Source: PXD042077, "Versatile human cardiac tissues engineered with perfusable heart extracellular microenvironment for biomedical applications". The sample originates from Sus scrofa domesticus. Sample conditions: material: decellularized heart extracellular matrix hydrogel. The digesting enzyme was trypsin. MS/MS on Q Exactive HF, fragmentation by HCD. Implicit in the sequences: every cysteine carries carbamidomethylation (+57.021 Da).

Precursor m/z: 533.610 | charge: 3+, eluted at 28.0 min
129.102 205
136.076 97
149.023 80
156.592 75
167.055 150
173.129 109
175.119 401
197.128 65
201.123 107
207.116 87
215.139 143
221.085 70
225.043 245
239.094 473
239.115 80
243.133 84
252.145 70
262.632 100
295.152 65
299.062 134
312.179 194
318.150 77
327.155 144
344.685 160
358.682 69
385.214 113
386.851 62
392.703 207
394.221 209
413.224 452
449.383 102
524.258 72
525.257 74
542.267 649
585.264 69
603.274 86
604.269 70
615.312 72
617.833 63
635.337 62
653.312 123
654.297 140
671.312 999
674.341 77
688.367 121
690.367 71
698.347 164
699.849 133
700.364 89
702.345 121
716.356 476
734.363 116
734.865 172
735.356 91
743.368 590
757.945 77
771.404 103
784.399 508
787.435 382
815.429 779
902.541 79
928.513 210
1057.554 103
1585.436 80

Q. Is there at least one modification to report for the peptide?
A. No reportable modification.

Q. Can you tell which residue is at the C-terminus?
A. Arginine [R].

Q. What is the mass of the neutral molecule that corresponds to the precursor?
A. A neutral mass of 1597.808 Da follows from (m/z − 1.00728) × 3.

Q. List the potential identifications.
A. LSERETVLEETHR
Confidence: 99%

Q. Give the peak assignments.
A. 156.592 y2²⁺ | 173.129 a2 | 175.119 y1 | 201.123 b2 | 207.116 y3²⁺ | 215.139 LE-CO internal | 239.115 TH internal | 243.133 LE internal | 262.632 y4-H2O²⁺ | 295.152 y2-NH3 | 312.179 y2 | 327.155 y5-H2O²⁺ | 358.682 b6²⁺ | 392.703 y6²⁺ | 413.224 y3 | 524.258 y4-H2O | 542.267 y4 | 615.312 b5 | 635.337 y10²⁺ | 653.312 y5-H2O | 654.297 y5-NH3 | 671.312 y5 | 688.367 a6 | 698.347 b6-H2O | 699.849 y11²⁺ | 716.356 b6 | 734.363 y12-H2O²⁺ | 734.865 y12-NH3²⁺ | 743.368 y12²⁺ | 784.399 y6 | 787.435 a7 | 815.429 b7 | 928.513 b8 | 1057.554 b9

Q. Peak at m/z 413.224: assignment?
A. m/z 413.224, ion y3, the last 3 residues (THR), charge 1+.

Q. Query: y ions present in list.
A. y1, y2, y3, y4, y5, y6, y10, y11 and y12.

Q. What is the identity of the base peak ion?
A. Peak at m/z 671.312, assigned y5: the last 5 residues (EETHR), charge 1+.